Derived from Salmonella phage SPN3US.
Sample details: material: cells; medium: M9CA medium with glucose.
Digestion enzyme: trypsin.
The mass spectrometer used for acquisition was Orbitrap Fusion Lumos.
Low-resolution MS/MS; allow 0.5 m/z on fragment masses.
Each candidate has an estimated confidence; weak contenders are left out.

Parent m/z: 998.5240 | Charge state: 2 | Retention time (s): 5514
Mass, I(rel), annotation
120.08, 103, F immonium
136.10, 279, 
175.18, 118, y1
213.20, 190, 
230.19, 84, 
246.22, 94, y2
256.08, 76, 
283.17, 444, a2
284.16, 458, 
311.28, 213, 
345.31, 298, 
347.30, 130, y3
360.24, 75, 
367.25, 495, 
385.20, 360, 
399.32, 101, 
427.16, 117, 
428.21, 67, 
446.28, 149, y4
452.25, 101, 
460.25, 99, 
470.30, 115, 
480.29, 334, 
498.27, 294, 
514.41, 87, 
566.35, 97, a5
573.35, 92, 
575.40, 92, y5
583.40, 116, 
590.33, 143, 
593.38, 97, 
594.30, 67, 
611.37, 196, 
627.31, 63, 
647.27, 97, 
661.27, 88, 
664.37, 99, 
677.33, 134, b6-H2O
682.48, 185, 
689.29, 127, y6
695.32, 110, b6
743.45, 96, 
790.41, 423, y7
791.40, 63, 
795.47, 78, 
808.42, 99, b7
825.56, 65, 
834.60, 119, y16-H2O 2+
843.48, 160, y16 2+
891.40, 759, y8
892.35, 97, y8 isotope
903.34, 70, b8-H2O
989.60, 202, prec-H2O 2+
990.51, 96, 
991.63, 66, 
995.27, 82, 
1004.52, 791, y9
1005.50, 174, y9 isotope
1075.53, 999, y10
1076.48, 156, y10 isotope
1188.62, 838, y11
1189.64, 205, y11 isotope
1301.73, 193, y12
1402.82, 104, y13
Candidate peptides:
1. YFPDATILALTTNEVTAR, 0.99
Modifications: none | Theoretical neutral mass: 1995.0313 Da | Precursor mass error: +1.1 ppm | Matched intensity: 55% | Bond coverage: 14 of 17 | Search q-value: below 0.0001 | Observed mass: 1995.033 Da